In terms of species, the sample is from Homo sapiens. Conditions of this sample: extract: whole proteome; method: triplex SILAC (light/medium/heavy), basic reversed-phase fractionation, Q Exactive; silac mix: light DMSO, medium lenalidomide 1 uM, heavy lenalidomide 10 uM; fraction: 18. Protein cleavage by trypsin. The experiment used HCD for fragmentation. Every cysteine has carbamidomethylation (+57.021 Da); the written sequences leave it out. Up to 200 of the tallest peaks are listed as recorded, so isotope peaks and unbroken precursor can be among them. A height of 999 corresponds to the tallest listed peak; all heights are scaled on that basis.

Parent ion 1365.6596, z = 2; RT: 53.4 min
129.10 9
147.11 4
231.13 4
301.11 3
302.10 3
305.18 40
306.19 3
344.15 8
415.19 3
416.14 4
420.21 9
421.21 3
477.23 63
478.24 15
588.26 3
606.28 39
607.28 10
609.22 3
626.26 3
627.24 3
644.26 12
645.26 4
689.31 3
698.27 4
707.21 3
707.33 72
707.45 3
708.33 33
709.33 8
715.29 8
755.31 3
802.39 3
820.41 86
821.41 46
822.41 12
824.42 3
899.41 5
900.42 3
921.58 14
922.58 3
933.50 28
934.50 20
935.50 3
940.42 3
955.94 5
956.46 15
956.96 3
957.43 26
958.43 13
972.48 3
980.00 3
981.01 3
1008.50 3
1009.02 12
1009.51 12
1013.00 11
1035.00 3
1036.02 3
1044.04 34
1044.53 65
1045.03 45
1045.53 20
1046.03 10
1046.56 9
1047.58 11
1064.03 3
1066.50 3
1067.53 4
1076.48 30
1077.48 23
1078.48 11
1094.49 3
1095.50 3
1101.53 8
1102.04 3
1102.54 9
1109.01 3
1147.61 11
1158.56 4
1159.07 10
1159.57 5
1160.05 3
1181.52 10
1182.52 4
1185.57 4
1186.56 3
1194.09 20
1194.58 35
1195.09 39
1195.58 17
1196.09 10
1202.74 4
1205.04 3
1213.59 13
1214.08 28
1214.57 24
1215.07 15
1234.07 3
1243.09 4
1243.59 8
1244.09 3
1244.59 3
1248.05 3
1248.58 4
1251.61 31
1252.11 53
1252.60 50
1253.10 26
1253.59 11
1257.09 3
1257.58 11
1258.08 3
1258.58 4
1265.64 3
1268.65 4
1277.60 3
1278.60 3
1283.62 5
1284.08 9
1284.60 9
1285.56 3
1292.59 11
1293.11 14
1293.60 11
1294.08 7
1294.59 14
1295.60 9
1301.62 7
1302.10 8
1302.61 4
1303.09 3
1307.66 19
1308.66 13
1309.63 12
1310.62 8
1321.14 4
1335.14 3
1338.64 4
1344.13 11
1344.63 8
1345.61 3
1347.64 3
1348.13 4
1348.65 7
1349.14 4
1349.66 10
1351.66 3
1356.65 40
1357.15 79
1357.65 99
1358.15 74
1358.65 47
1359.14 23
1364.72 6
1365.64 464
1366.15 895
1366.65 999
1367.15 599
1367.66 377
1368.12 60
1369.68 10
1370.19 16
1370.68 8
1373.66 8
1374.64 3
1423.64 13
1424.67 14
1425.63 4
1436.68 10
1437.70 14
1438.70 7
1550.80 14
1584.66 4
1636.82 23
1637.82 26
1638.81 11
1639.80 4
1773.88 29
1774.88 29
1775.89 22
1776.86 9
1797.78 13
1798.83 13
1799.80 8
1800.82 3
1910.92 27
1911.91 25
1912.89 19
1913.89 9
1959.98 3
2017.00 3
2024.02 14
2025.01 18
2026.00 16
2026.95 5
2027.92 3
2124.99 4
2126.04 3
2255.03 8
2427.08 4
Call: LDDANDAGGKHSLECTLILTEGDSAK (0.99)
Modifications: only the fixed ones
Theoretical neutral mass: 2729.2814 Da
Precursor error: +8.5 ppm
Bond coverage: 23 of 25
Source protein: DNA topoisomerase 2-beta (TOP2B, Q02880)
Protein positions: 462-487
Taxon: Homo sapiens
Measured neutral mass: 2729.305 Da
Stretches of unproven order: L1-D2, G9-K10
Ions assigned: y1-H2O (129.10), y1 (147.11), int(DAN) (301.11), int(DDA) (302.10), y3 (305.18), y3+i (306.19), b3 (344.15), b4 (415.19), int(DDAN) (416.14), y4 (420.21), y5 (477.23), y5+i (478.24), y6-H2O (588.26), y6 (606.28), y6+i (607.28), b6-H2O (626.26), b6-NH3 (627.24), b6 (644.26), b6+i (645.26), y7-H2O (689.31), b7-NH3 (698.27), y7 (707.33), y7+i (708.33), y7+2i (709.33), b7 (715.29), y8-H2O (802.39), y8 (820.41), y8+i (821.41), y8+2i (822.41), b17^2 (899.41), y9 (933.50), y9+i (934.50), y9+2i (935.50), b10-NH3 (940.42), b18^2 (955.94), b10 (957.43), y18^2 (980.00), y19^2 (1008.50), y20^2 (1044.04), y20^2+i (1044.53), y20^2+2i (1045.03), y20^2+3i (1045.53), y10 (1046.56), a11 (1066.50), b11-H2O (1076.48), b11-H2O+i (1077.48), b11-H2O+2i (1078.48), b11 (1094.49), b11+i (1095.50), y21^2 (1101.53), y21^2+i (1102.04), y11 (1147.61), y22^2 (1158.56), y22^2+i (1159.07), y22^2+2i (1159.57), b12 (1181.52), b12+i (1182.52), y23-NH3^2 (1185.57), y23^2 (1194.09), y23^2+i (1194.58), y23^2+2i (1195.09), b23-NH3^2 (1205.04), y24-NH3^2 (1243.09), y24-NH3^2+i (1243.59), y24-NH3^2+2i (1244.09), y24-NH3^2+3i (1244.59), b24-NH3^2 (1248.58), y24^2 (1251.61), y24^2+i (1252.11), b24^2 (1257.09), b13-NH3 (1277.60), b13-NH3+i (1278.60), b25-H2O^2 (1283.62), b25-NH3^2 (1284.08), b25-NH3^2+i (1284.60), b25^2 (1292.59), b13 (1294.59), b13+i (1295.60), y12 (1307.66), y12+i (1308.66), prec-H2O^2 (1356.65), prec-NH3^2 (1357.15), prec-NH3^2+i (1357.65), prec-NH3^2+2i (1358.15), prec-NH3^2+3i (1358.65), b14 (1423.64), y13 (1436.68), y13+i (1437.70), y13+2i (1438.70), y15 (1636.82), y15+i (1637.82), y15+2i (1638.81), y15+3i (1639.80), y16 (1773.88), y16+i (1774.88), y16+2i (1775.89), b17 (1797.78), b18 (1910.92), b18+i (1911.91), b19 (2024.02), b19+i (2025.01), b19+2i (2026.00), b20 (2124.99)